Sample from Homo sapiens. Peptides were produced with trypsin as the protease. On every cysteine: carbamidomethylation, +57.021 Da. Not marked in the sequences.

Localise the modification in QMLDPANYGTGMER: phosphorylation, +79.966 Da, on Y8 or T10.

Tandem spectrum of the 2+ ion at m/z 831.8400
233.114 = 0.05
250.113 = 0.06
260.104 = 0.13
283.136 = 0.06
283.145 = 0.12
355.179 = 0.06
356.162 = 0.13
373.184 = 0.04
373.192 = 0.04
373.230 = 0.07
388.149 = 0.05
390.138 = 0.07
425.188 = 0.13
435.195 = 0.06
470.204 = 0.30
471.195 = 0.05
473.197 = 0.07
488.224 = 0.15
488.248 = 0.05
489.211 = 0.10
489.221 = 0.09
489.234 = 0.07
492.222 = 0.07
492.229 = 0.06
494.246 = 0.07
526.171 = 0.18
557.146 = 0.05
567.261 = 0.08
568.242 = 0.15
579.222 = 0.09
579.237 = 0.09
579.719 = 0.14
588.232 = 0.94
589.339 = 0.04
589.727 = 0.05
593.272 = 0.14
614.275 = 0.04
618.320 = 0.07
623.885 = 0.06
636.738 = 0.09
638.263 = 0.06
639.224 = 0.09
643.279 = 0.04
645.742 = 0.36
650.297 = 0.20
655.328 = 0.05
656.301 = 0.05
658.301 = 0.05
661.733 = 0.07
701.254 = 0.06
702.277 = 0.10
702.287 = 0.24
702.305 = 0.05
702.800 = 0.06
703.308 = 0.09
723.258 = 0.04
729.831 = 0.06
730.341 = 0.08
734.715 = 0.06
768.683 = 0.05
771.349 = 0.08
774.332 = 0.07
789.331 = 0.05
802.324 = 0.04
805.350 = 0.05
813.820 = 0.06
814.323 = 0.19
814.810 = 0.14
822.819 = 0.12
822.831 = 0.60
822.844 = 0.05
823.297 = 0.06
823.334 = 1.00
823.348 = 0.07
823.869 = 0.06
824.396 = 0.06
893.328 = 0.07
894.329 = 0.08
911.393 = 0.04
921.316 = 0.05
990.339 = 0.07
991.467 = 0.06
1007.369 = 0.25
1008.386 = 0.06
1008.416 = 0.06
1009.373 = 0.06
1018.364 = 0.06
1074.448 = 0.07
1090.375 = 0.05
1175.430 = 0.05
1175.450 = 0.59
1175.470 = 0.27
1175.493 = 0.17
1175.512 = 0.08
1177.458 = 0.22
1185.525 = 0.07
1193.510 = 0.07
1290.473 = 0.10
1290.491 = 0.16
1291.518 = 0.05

Site: Y8. Peptide: QMLDPANY[Phospho]GTGMER. y5 at 593.272 and y6 at 650.297 can be explained by Y8 but not by T10.

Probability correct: 0.99
Annotation: y3 (435.20); y4 (492.22); y5 (593.27); y6 (650.30); y7 (893.33); y8 (1007.37); y10 (1175.45); y10++ (588.23); y11 (1290.49); y11++ (645.74); y12++ (702.29); b2 (260.10); b3 (373.19); b4 (488.22); b6 (656.30); y8-NH3 (990.34); y10-H2O++ (579.22); y10-NH3++ (579.72); y11-H2O++ (636.74); b3-H2O (355.18); b3-NH3 (356.16); b4-H2O (470.20); b4-NH3 (471.20); b5-H2O (567.26); b5-NH3 (568.24); precursor-H2O++ (822.83); precursor-NH3++ (823.33); PANY[Phospho] internal (526.17); y7 isotope (894.33)